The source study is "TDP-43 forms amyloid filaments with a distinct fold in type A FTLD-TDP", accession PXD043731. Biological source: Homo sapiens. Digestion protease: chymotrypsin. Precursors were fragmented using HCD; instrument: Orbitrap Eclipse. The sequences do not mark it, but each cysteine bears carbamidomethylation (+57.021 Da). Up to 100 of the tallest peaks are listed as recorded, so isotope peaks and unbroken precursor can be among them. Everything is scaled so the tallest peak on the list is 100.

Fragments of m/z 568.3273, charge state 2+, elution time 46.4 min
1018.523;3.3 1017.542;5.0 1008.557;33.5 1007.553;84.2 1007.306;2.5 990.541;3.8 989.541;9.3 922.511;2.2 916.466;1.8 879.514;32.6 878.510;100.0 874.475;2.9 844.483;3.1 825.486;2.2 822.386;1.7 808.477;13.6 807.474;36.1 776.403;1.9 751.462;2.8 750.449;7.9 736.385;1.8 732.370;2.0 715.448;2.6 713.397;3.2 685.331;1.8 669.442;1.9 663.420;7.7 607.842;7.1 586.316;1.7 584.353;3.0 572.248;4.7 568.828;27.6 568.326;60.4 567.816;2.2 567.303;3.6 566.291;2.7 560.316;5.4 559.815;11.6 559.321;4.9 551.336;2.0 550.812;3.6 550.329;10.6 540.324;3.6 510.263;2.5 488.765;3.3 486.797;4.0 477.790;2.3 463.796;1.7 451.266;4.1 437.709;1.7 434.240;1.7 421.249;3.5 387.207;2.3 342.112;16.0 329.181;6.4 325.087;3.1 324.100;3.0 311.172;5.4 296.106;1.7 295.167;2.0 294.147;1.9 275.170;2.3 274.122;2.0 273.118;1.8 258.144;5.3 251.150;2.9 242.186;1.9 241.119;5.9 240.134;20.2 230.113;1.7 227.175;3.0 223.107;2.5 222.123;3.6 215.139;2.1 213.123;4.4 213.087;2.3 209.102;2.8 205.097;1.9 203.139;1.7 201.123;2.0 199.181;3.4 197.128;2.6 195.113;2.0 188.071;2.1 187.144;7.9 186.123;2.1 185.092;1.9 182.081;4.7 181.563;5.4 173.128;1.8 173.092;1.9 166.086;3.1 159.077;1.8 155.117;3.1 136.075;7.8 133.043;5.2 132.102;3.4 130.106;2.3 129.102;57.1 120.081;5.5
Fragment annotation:
ion	m/z
y1	182.08
y2	295.17
y3	451.27
y4	550.33
y5	663.42
y6	750.45
y7	807.47
y8	878.51
y9	1007.55
b2	258.14
b3	329.18
b6	586.32
b8 2+	421.25
b9 2+	477.79
y3-NH3	434.24
y9-H2O	989.54
b2-H2O	240.13
b2-NH3	241.12
b3-H2O	311.17
p-H2O 2+	559.32
p-NH3 2+	559.82
p 2+	568.33
int SI-CO	173.13
int SI	201.12
imm(Y)	136.08
y4 isotope	551.34
p-NH3 2+ isotope	560.32
p 2+ isotope	568.83
y7 isotope	808.48
y8 isotope	879.51
y9-H2O isotope	990.54
y9 isotope	1008.56
Ranking:
* KEAGSIVRLY 99%
Formula: C51H86N14O15
Calculated mass: 1134.6397 Da
Share of listed intensity explained: 67%
Bonds covered: 9 of 9